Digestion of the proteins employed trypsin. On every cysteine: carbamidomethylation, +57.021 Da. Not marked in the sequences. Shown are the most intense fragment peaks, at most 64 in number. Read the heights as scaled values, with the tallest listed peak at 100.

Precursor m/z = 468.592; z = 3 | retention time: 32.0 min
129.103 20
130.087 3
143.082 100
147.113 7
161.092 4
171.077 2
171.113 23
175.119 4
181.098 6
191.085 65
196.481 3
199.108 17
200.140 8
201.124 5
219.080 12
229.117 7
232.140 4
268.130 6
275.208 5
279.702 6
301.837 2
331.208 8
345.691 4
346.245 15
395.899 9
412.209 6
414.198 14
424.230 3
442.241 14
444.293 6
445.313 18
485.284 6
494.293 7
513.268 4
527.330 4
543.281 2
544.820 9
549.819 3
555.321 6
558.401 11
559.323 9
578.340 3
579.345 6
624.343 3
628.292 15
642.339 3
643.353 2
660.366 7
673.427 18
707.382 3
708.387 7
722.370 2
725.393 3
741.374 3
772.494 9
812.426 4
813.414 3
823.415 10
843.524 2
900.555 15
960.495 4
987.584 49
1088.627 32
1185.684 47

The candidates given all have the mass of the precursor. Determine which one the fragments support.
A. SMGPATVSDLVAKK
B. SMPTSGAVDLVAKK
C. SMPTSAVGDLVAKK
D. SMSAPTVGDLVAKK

Option B. The b and y ions that match come to 9 for A, 16 for B, 14 for C and 10 for D.

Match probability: 99%
Assignments:
mz,ion
147.113,y1 +K
275.208,y2 +K
346.245,y3 +A
445.313,y4 +V
558.401,y5 +L
279.702,y5^2
673.427,y6 +D
772.494,y7 +V
843.524,y8 +A
900.555,y9 +G
987.584,y10 +S
494.293,y10^2
1088.627,y11 +T
544.820,y11^2
1185.684,y12 +P
395.899,y12^3
219.080,b2 +SM
129.103,y1-H2O
130.087,y1-NH3
191.085,a2
171.113,AV internal
181.098,PT-H2O internal
199.108,PT internal
200.140,AK internal
201.124,DL-CO internal
229.117,DL internal
414.198,PTSGA internal
513.268,PTSGAV internal